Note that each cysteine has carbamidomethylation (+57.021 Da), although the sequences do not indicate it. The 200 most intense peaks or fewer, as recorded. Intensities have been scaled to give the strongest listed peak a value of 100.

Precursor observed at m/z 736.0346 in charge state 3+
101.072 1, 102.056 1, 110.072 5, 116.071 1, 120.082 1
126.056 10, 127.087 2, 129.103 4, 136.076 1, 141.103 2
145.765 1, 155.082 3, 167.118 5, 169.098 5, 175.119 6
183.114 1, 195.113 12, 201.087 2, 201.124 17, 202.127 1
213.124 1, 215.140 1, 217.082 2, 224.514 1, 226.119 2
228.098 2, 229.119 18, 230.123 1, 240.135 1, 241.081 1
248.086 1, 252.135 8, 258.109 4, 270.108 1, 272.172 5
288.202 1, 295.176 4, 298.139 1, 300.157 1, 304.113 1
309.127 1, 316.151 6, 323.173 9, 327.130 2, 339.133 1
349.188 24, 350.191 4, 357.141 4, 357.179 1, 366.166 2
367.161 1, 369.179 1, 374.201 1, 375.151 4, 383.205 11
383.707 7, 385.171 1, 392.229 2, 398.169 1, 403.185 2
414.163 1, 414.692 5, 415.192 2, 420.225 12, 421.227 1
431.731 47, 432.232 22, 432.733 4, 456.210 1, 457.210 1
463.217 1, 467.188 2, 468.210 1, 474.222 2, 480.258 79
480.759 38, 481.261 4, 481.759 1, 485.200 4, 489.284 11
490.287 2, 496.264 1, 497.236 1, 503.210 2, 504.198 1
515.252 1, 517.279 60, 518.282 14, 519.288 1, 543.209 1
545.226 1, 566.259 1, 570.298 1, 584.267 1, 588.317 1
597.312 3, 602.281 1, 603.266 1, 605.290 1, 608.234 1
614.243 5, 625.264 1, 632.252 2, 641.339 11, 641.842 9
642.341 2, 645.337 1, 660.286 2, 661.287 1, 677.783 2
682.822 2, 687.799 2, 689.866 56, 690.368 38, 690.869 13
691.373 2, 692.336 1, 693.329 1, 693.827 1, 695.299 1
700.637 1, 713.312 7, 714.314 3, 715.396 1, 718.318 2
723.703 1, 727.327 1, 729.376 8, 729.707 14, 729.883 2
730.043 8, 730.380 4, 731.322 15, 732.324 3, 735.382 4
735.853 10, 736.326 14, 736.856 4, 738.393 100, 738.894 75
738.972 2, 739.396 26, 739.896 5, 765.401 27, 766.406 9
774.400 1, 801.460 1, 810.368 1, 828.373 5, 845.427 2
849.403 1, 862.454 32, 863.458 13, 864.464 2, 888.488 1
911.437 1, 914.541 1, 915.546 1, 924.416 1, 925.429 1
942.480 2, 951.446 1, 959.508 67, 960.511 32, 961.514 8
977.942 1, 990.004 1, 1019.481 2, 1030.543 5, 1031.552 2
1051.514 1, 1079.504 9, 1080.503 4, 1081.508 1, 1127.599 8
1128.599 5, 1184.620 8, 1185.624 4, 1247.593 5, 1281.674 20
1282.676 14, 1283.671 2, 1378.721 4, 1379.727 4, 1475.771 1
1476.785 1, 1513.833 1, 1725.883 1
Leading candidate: VESSAEGAPPPGPAPPPATSHPR
Confidence: 99%
Modifications: none | Elemental formula: C96H148N28O32 | Calculated mass: 2205.0814 Da | Explained intensity: 84% | Protein match: Large proline-rich protein BAG6 (BAG6, P46379) | Order not fixed by the main ion series: V1-E2, P17-A18, S20-H21
Identified fragments: 102.056 = Imm-E | 110.072 = Imm-H | 127.087 = internal PG-CO | 141.103 = internal AP-CO | 155.082 = internal PG | 167.118 = internal PP-CO | 169.098 = internal AP | 175.119 = y1 | 195.113 = internal PP | 201.087 = internal AE | 201.124 = a2 | 202.127 = a2 isotope | 217.082 = internal ES | 226.119 = internal GAP | 229.119 = b2 | 230.123 = b2 isotope | 252.135 = internal PPG | 258.109 = internal AEG | 272.172 = y2 | 298.139 = b3-H2O | 304.113 = internal ESS | 316.151 = b3 | 323.173 = internal GAPP | 349.188 = internal PPPG | 350.191 = internal PPPG isotope | 357.179 = internal PATS | 374.201 = y7-H2O^2 | 375.151 = internal ESSA | 383.205 = y7^2 | 383.707 = y7^2 isotope | 385.171 = b4-H2O | 403.185 = b4 | 420.225 = internal PPGPA | 421.227 = internal PPGPA isotope | 431.731 = y8^2 | 432.232 = y8^2 isotope | 432.733 = y8^2 2nd isotope | 456.210 = b5-H2O | 474.222 = b5 | 480.258 = y9^2 | 480.759 = y9^2 isotope | 481.261 = y9^2 2nd isotope | 481.759 = y9^2 3rd isotope | 496.264 = y4 | 517.279 = internal PPPGPA | 518.282 = internal PPPGPA isotope | 519.288 = internal PPPGPA 2nd isotope | 597.312 = y5 | 603.266 = b6 | 641.339 = y13^2 | 641.842 = y13^2 isotope | 642.341 = y13^2 2nd isotope | 660.286 = b7 | 661.287 = b7 isotope | 689.866 = y14^2 | 690.368 = y14^2 isotope | 690.869 = y14^2 2nd isotope | 691.373 = y14^2 3rd isotope | 713.312 = b8-H2O | 714.314 = b8-H2O isotope | 731.322 = b8 | 732.324 = b8 isotope | 738.393 = y15^2 | 738.894 = y15^2 isotope | 739.396 = y15^2 2nd isotope | 739.896 = y15^2 3rd isotope | 765.401 = y7 | 766.406 = y7 isotope | 810.368 = b9-H2O | 828.373 = b9 | 845.427 = y8-NH3 | 862.454 = y8 | 863.458 = y8 isotope | 864.464 = y8 2nd isotope | 925.429 = b10 | 942.480 = y9-NH3 | 959.508 = y9 | 960.511 = y9 isotope | 961.514 = y9 2nd isotope | 1030.543 = y10 | 1031.552 = y10 isotope | 1051.514 = a12 | 1079.504 = b12 | 1080.503 = b12 isotope | 1081.508 = b12 2nd isotope | 1127.599 = y11 | 1128.599 = y11 isotope | 1184.620 = y12 | 1185.624 = y12 isotope | 1247.593 = b14 | 1281.674 = y13 | 1282.676 = y13 isotope | 1283.671 = y13 2nd isotope | 1378.721 = y14 | 1379.727 = y14 isotope | 1475.771 = y15 | 1476.785 = y15 isotope

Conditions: Organism of origin: Homo sapiens. Recorded for this sample: material: bladder tissue; method: LC-MS/MS, Q Exactive HF. Fragmentation method: HCD.